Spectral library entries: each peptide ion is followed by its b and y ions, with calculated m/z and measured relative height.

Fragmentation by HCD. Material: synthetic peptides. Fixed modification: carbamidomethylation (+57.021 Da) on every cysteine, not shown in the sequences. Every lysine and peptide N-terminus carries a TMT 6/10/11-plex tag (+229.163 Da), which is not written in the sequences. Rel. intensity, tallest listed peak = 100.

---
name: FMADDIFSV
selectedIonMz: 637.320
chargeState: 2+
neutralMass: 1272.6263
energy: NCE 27
ms2:
  118.086: 4  # y1
  205.118: 51  # y2
  352.187: 10  # y3
  508.279: 2  # b2
  694.343: 5  # b4
  809.370: 68  # b5
  922.454: 100  # b6
  1069.523: 38  # b7
  1156.555: 2  # b8

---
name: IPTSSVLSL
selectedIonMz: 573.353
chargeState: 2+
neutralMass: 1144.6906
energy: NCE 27
ms2:
  132.102: 8  # y1
  219.134: 60  # y2
  332.218: 11  # y3
  343.254: 10  # b1
  541.355: 5  # b3
  628.387: 4  # b4
  715.419: 35  # b5
  814.487: 100  # b6
  927.571: 56  # b7
  1014.603: 4  # b8

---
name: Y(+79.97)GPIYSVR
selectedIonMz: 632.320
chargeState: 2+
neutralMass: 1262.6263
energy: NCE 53
ms2:
  175.119: 88  # y1
  274.187: 13  # y2
  361.219: 10  # y3
  473.200: 40  # b1
  524.283: 9  # y4
  530.221: 100  # b2
  627.274: 18  # b3
  740.358: 20  # b4
  791.441: 5  # y7

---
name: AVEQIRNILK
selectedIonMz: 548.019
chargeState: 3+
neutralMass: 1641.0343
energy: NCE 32
ms2:
  301.207: 11  # b1
  376.276: 86  # y1
  400.276: 11  # b2
  463.785: 43  # b6^2
  489.360: 100  # y2
  520.806: 19  # b7^2
  529.318: 48  # b3
  557.369: 68  # y7^2
  577.348: 32  # b8^2
  602.444: 19  # y3
  621.890: 7  # y8^2
  633.890: 21  # b9^2
  657.377: 30  # b4
  671.424: 21  # y9^2
  716.487: 26  # y4
  770.461: 12  # b5

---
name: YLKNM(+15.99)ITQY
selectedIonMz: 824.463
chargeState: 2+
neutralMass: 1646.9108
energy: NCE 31
ms2:
  182.081: 3  # y1
  310.140: 11  # y2
  393.234: 38  # b1
  411.187: 12  # y3
  489.313: 34  # b4^2
  506.318: 20  # b2
  562.831: 65  # b5^2
  619.373: 78  # b6^2
  669.896: 89  # b7^2
  733.926: 100  # b8^2
  863.576: 22  # b3
  977.618: 20  # b4
  1124.654: 11  # b5
  1142.608: 11  # y7
  1237.738: 15  # b6
  1255.692: 12  # y8
  1338.786: 11  # b7

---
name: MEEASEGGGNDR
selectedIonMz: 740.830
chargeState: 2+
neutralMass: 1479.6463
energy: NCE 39
ms2:
  175.119: 100  # y1
  290.146: 7  # y2
  361.211: 32  # b1
  404.189: 2  # y3
  461.210: 4  # y4
  490.253: 31  # b2
  518.232: 5  # y5
  575.253: 37  # y6
  619.296: 32  # b3
  690.333: 22  # b4
  704.296: 5  # y7
  777.365: 16  # b5
  791.328: 9  # y8
  862.365: 18  # y9
  906.408: 13  # b6
  963.429: 7  # b7
  991.408: 12  # y10
  1020.451: 6  # b8
  1077.472: 5  # b9
  1120.450: 13  # y11
  1191.515: 3  # b10
  1306.542: 14  # b11

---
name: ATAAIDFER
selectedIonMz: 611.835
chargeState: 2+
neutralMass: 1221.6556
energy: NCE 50
ms2:
  175.119: 100  # y1
  301.207: 35  # b1
  304.162: 8  # y2
  402.255: 34  # b2
  451.230: 46  # y3
  473.292: 55  # b3
  544.329: 49  # b4
  566.257: 3  # y4
  657.413: 5  # b5
  679.341: 1  # y5
  750.378: 1  # y6
  772.440: 13  # b6
  821.415: 2  # y7

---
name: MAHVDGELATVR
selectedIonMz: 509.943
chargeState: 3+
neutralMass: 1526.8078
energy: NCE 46
ms2:
  175.119: 32  # y1
  274.187: 3  # y2
  285.157: 20  # b3^2
  334.691: 2  # b4^2
  361.211: 57  # b1
  375.235: 5  # y3
  392.205: 7  # b5^2
  420.715: 4  # b6^2
  432.248: 100  # b2
  446.272: 9  # y4
  485.237: 3  # b7^2
  559.356: 11  # y5
  569.307: 24  # b3
  668.375: 1  # b4
  688.399: 2  # y6
  745.420: 14  # y7
  783.402: 2  # b5
  860.447: 12  # y8
  959.516: 2  # y9

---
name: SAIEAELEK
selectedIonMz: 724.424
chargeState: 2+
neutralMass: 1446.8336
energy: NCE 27
ms2:
  317.202: 45  # b1
  376.276: 100  # y1
  388.239: 56  # b2
  501.323: 71  # b3
  505.318: 39  # y2
  618.402: 53  # y3
  630.366: 67  # b4
  701.403: 36  # b5
  747.445: 34  # y4
  818.482: 59  # y5
  830.446: 52  # b6
  943.530: 18  # b7
  947.525: 42  # y6
  1060.609: 22  # y7
  1072.572: 32  # b8
  1131.646: 15  # y8

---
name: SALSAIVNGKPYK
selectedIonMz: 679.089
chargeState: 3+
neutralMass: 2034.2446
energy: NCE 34
ms2:
  376.276: 14  # y1
  501.323: 14  # b3
  525.839: 14  # y5^2
  582.861: 14  # y6^2
  632.395: 14  # y7^2
  636.392: 71  # y3
  659.393: 29  # b5
  700.437: 100  # b10^2
  767.971: 14  # y10^2
  772.477: 14  # b6

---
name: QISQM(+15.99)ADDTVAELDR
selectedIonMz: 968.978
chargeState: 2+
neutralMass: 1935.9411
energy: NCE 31
ms2:
  175.119: 93  # y1
  358.229: 93  # b1
  403.230: 36  # y3
  471.313: 64  # b2
  558.345: 29  # b3
  603.310: 14  # y5
  686.403: 36  # b4
  702.378: 7  # y6
  803.426: 100  # y7
  904.476: 14  # b6
  918.453: 71  # y8
  1019.503: 21  # b7
  1033.480: 7  # y9
  1104.517: 21  # y10
  1134.530: 36  # b8
  1334.646: 14  # b10
  1466.643: 29  # y13
  1579.727: 14  # y14
  1762.837: 29  # b14

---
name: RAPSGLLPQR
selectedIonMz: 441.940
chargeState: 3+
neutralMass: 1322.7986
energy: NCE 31
ms2:
  175.119: 54  # y1
  193.639: 15  # b1^2
  200.619: 15  # y3^2
  349.711: 8  # b5^2
  400.230: 85  # y3
  406.253: 38  # b6^2
  462.795: 100  # b7^2
  511.321: 8  # b8^2
  513.314: 31  # y4
  575.351: 31  # b9^2
  626.398: 8  # y5
  683.420: 15  # y6
  770.452: 8  # y7
  811.499: 15  # b6
  867.505: 15  # y8
  924.583: 8  # b7